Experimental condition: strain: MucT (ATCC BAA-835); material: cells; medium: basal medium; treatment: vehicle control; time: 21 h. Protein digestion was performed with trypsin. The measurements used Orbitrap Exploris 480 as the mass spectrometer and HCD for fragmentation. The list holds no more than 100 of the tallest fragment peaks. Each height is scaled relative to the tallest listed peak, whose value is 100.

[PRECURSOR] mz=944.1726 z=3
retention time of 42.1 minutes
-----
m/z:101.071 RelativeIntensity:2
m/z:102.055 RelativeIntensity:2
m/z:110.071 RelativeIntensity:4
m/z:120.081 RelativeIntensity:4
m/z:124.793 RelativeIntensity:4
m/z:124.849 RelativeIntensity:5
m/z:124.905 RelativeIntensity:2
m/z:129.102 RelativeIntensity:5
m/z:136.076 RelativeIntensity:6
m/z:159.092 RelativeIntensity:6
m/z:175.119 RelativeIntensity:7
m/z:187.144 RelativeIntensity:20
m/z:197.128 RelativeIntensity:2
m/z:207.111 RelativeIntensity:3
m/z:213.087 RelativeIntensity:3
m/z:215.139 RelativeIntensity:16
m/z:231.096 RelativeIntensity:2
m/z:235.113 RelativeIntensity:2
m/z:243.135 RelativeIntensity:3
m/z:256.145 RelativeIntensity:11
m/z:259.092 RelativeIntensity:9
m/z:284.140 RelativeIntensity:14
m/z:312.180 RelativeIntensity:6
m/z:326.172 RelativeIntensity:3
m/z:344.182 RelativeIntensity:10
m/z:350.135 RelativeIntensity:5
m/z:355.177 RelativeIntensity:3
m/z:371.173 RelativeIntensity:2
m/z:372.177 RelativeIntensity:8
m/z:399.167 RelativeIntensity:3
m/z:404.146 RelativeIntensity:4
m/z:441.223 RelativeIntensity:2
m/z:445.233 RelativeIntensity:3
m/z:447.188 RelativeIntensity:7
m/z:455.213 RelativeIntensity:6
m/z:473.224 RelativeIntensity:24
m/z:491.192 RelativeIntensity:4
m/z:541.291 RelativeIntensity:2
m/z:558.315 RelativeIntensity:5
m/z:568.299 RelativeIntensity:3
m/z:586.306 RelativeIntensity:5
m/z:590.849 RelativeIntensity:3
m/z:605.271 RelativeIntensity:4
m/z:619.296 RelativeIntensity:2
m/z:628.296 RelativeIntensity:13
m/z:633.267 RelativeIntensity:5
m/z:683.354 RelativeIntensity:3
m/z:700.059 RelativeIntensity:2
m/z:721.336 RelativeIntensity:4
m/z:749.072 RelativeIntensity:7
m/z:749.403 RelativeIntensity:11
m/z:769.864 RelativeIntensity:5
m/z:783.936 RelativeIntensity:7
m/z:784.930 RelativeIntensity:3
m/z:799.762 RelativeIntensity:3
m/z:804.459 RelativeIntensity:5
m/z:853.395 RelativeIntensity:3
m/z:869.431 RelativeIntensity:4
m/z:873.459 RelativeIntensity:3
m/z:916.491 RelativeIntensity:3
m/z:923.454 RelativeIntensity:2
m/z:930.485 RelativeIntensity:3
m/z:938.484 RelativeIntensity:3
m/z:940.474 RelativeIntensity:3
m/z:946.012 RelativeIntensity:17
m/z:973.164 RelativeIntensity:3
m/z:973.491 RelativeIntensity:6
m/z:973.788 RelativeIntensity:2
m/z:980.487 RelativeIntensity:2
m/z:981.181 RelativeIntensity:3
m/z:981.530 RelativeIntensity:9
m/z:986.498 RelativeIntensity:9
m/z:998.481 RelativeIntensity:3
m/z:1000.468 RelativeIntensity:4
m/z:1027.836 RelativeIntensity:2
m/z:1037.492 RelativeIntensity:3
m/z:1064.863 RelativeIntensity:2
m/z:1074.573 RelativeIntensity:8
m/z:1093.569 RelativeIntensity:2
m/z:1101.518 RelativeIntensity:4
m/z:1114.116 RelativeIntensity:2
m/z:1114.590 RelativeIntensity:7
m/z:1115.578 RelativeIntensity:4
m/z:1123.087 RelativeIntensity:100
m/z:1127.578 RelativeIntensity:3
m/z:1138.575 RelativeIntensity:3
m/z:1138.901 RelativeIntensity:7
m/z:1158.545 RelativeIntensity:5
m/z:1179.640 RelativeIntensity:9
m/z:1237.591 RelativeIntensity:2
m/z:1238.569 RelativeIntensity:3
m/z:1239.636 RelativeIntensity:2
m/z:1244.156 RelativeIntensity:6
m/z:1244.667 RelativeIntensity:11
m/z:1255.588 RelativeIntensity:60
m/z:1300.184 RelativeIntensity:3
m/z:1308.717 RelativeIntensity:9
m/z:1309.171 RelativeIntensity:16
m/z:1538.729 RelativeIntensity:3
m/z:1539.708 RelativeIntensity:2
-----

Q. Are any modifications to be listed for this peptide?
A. Negative.

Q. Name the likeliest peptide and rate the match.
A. TLEELPWAPADRLVLKEWLEEHR
Posterior probability: 0.99

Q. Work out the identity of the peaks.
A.
102.055  immonium E
110.071  immonium H
159.092  immonium W
175.119  y1
187.144  a2
197.128  b2-H2O
215.139  b2
231.096  EE-CO internal
243.135  LE internal
256.145  PW-CO internal
259.092  EE internal
284.140  PW internal
312.180  y2
326.172  b3-H2O
344.182  b3
355.177  PWA internal
372.177  LEE internal
441.223  y3
455.213  b4-H2O
473.224  b4
558.315  a5
568.299  b5-H2O
586.306  b5
683.354  b6
804.459  y12 2+
869.431  b7
938.484  prec-NH3 3+
940.474  b8
946.012  y15 2+
981.530  b17 2+
998.481  y7
1074.573  b18 2+
1114.590  y18-NH3 2+
1123.087  y18 2+
1179.640  y19 2+
1239.636  y9
1244.156  y20 2+
1244.667  y20 2+ iso1
1300.184  y21-NH3 2+
Likely also present: AYDPWPGTFTNYWNR, charge 2, m/z 944.43; its peaks: b3 350.135, b4 447.188, b5 633.267, y6 853.395, y7 1000.468, y10 1255.588